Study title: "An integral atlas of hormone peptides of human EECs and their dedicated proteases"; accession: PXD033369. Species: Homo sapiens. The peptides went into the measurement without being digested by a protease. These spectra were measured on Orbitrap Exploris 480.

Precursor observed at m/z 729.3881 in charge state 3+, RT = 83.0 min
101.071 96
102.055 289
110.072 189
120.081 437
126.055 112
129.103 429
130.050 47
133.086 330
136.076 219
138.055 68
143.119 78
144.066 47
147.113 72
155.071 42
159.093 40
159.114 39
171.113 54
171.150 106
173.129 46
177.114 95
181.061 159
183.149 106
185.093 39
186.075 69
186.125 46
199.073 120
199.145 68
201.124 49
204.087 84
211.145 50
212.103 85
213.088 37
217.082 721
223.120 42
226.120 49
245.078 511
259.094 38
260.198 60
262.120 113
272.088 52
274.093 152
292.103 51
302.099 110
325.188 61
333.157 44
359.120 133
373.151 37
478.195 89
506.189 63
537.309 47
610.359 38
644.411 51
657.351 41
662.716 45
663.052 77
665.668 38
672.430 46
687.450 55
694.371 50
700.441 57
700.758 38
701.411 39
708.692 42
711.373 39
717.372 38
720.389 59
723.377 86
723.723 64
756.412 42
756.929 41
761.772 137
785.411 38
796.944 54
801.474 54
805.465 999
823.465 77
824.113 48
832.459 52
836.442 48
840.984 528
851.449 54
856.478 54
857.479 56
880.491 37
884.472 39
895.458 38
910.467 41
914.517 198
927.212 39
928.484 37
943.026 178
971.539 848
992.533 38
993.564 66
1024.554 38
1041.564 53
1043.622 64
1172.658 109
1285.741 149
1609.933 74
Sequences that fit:
#1 DEGGFAPNILENKEGLELLK | confident
Molecular formula: C97H156N24O33
Calculated monoisotopic mass: 2185.1267 Da
Cleavages seen: 12 of 19
Source protein: Alpha-enolase (ENO1, P06733)
Position in protein: 209-228
Taxon: Homo sapiens
Order taken from the database: D1-E2, P7-I9, N12-K13, G15-L18
Marked peaks: 102.055 is imm. E; 120.081 is imm. F; 129.103 is y1-H2O; 143.119 is internal-GL-CO; 147.113 is y1; 171.113 is internal-GL; 212.103 is internal-PN; 217.082 is a2; 245.078 is b2; 260.198 is y2; 262.120 is internal-GGF; 302.099 is b3; 325.188 is internal-PNI; 333.157 is internal-GGFA; 359.120 is b4; 478.195 is a5; 506.189 is b5; 672.430 is y6; 723.377 is precursor-H2O^3; 796.944 is y14-NH3^2; 801.474 is y7; 805.465 is y14^2; 840.984 is y15^2; 914.517 is y16^2; 943.026 is y17^2; 971.539 is y18^2; 1043.622 is y9; 1172.658 is y10; 1285.741 is y11; 1609.933 is y14